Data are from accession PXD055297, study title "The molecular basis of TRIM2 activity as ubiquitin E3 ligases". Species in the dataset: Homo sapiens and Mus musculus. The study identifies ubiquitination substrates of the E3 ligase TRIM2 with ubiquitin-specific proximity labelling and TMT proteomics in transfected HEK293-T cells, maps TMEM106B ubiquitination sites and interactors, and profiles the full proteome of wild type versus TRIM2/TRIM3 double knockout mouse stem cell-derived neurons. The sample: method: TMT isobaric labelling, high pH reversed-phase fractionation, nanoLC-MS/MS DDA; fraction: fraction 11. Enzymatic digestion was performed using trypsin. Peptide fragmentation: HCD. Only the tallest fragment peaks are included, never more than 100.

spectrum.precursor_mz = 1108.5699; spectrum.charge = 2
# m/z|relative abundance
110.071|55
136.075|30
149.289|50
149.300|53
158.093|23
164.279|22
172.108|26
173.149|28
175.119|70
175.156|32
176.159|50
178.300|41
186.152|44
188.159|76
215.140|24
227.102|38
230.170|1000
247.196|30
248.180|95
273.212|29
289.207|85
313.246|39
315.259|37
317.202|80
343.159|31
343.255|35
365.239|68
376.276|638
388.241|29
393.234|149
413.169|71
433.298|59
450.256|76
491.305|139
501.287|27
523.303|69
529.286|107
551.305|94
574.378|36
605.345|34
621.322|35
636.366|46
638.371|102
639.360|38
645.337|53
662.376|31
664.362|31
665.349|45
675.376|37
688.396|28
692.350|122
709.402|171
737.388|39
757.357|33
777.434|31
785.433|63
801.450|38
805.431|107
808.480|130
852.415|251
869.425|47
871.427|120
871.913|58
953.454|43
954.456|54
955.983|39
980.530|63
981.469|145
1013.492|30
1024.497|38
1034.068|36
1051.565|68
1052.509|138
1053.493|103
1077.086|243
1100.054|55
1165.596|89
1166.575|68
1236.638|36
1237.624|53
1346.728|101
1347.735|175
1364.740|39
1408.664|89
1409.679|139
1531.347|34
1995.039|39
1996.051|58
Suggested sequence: (tmt)-YGTWDEALAGDVAFDK(tmt) (prob. 99%)
Mods: a TMT 6/10/11-plex tag on the N-terminus and a TMT 6/10/11-plex tag on K16
Molecular formula: C96[13C]8H152N20[15N]2O31
Theoretical neutral mass: 2215.1203 Da
Share of listed intensity explained: 53%
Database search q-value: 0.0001
Protein: Zinc finger protein 516 (Znf516, Q7TSH3)
Protein positions: 425-440
Precursor neutral mass: 2215.125 Da
Stretches of unproven order: G10-D11
Fragment assignments:
y1	376.276
y2	491.305
y3	638.371
y4	709.402
y5	808.480
y7	980.530
y8	1051.565
y11	1364.740
b1	393.234
b2	450.256
b3	551.305
b4	737.388
b5	852.415
b6	981.469
b7	1052.509
b8	1165.596
b11	1408.664
y11-H2O	1346.728
a1	365.239
a3	523.303
a7	1024.497
parent-NH3^2+	1100.054
imm(Y)	136.075
tag ion	230.170
b11 M+1	1409.679